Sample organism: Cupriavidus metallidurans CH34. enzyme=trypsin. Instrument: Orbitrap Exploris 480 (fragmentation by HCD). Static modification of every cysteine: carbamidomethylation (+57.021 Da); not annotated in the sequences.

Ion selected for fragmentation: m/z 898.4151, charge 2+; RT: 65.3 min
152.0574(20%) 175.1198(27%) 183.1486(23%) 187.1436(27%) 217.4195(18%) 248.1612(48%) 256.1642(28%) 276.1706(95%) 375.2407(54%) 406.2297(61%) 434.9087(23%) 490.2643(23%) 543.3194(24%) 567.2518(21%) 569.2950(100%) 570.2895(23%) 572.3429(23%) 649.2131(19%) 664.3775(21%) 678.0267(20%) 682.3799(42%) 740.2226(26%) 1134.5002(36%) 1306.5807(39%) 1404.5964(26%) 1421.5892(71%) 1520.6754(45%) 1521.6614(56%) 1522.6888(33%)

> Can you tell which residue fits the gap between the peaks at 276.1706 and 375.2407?
Gap: 99.0701 | Match: valine (V) | Residue mass: 99.0684

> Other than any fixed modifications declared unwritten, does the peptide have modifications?
Yes: deamidation on N6.

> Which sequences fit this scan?
FKVDGN[Deamidated]CYEIYGTTK (confidence 0.98)

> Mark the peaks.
{"y2": 248.16, "y4": 406.23, "y5": 569.30, "y6": 682.38, "y9": 1134.50, "y11": 1306.58, "y12": 1421.59, "y13": 1520.68, "b2": 276.17, "b3": 375.24, "b4": 490.26, "y6-H2O": 664.38}

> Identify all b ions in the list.
b2, b3 and b4.

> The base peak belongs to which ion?
What appears at m/z 569.2950 is y5, namely the last 5 residues (YGTTK), charge 1+.

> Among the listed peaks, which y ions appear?
y2, y4, y5, y6, y9, y11, y12 and y13.

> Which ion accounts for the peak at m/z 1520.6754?
That's y13 at m/z 1520.6754, in other words the last 13 residues (VDGNCYEIYGTTK), charge 1+.